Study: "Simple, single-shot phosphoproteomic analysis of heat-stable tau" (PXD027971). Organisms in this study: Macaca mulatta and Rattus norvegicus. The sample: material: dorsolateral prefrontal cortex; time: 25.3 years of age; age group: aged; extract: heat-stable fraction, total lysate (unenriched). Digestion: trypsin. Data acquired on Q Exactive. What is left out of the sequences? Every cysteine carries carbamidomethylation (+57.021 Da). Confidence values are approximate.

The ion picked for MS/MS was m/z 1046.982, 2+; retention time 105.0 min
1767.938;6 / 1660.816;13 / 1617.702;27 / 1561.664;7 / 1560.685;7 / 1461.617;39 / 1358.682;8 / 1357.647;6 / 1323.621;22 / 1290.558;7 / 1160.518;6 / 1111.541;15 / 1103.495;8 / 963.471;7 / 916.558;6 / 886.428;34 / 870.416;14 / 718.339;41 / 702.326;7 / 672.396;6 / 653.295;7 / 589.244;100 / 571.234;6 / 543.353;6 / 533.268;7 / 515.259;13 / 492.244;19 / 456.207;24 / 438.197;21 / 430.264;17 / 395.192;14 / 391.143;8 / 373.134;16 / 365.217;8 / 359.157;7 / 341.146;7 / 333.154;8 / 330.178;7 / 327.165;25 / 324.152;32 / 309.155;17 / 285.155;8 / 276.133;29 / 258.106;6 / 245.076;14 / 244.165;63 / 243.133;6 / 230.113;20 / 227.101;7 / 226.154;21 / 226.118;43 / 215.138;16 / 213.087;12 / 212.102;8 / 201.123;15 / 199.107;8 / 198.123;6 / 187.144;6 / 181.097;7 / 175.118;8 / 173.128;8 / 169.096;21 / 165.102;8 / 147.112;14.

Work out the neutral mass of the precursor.
First m/z − 1.00728, then × 2: 2091.949 Da.

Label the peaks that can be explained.
ion	m/z
y1	147.112
a2	173.128
b2	201.123
y2-H2O	226.154
y2	244.165
internal-QGV	285.155
b3-H2O	330.178
internal-FQG	333.154
y4	430.264
b5-H2O	515.259
b5	533.268
y5	543.353
y6	672.396
y10	1160.518
y13	1461.617
y14	1560.685
y15	1617.702

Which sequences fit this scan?
1) VTFQGVGDEEDEDEISVPK, probability 99%

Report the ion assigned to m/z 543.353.
At m/z 543.353 the ion is y5, which denotes the last 5 residues (ISVPK), charge 1+.

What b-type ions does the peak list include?
b2 and b5.

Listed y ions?
y1, y2, y4, y5, y6, y10, y13, y14 and y15.